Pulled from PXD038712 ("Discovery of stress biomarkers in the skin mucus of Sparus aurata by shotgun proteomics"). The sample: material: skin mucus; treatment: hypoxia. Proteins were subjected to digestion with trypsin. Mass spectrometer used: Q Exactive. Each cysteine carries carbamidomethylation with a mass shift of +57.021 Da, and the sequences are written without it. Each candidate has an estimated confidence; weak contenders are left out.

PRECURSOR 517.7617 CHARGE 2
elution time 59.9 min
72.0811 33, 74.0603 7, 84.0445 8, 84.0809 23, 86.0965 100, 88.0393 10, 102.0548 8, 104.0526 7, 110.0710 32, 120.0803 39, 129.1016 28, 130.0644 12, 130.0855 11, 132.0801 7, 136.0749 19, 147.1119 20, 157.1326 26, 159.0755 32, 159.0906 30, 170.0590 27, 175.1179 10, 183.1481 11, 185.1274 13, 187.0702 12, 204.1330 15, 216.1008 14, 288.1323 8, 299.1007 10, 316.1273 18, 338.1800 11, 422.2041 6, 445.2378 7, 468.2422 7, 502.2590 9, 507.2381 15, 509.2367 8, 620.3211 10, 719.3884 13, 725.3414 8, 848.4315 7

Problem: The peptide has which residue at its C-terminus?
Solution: Lysine (K).

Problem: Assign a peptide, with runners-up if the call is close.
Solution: WEVISTDGK
Probability correct: 99%
Next best: none

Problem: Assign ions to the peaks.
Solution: y1 at 147.1119, y2 at 204.1330, y5 at 507.2381, y6 at 620.3211, y7 at 719.3884, y8 at 848.4315, b2 at 316.1273, y1-H2O at 129.1016, y1-NH3 at 130.0855, a2 at 288.1323, V immonium at 72.0811, T immonium at 74.0603, E-H2O immonium at 84.0445, K-NH3 immonium at 84.0809, L/I immonium at 86.0965, D immonium at 88.0393, E immonium at 102.0548, W immonium at 159.0906

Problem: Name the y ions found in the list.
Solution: y1, y2, y5, y6, y7 and y8.

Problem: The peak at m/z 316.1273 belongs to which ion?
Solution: The signal at m/z 316.1273 corresponds to b2, namely the first 2 residues (WE), charge 1+.